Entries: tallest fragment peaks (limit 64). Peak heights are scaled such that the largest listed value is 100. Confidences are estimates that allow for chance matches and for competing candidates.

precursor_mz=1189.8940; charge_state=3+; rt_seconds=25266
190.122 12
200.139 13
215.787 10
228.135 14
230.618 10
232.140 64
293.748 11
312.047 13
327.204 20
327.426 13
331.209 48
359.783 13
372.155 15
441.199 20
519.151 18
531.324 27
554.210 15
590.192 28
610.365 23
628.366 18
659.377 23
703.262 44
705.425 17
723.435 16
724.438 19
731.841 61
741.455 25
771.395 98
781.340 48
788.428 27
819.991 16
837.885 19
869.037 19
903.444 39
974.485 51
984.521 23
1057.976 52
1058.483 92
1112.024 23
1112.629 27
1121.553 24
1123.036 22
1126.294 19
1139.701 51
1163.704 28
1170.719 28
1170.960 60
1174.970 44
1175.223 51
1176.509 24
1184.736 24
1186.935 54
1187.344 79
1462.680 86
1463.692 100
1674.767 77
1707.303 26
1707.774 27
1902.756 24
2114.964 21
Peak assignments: 232.140 [y2 +GR], 331.209 [y3 +V], 531.324 [y5 +SL], 659.377 [y6 +Q], 788.428 [y7 +E], 903.444 [y8 +D], 974.485 [y9 +A], 1121.553 [y10 +F], 1462.680 [y13 +PED], 731.841 [y13^2], 1674.767 [y15 +PD], 837.885 [y15^2], 2114.964 [y19], 1057.976 [y19^2], 228.135 [b2 +NL], 327.204 [b3 +V], 628.366 [b6 +STL], 741.455 [b7 +I], 984.521 [b9 +QD], 771.395 [y7-NH3], 610.365 [b6-H2O], 723.435 [b7-H2O], 724.438 [b7-NH3], 200.139 [a2], 441.199 [int PVED], 554.210 [int PDPED], 1058.483 [y19^2 M+1], 1463.692 [y13 M+1]
Peptide call: NLVSTLIQDQPDQPVEDPDPEDFADEQSLVGR at M+1, probability 0.40; or NLVSTLIQDQPDQ(+0.98)PVEDPDPEDFADEQSLVGR, probability 0.25; or NLVSTLIQDQ(+0.98)PDQPVEDPDPEDFADEQSLVGR, probability 0.20
Source protein: Vacuolar protein sorting-associated protein 35 (VPS35, Q96QK1)
Position in protein: 462-493
Taxon: Homo sapiens
Precursor neutral mass: 3566.660 Da (M+1 peak)

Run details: This sample is of Homo sapiens origin. Conditions of this sample: material: cell lysate tryptic digest; method: 1D RP UHPLC-MS/MS, 600 min gradient. Ion dissociation was performed by HCD.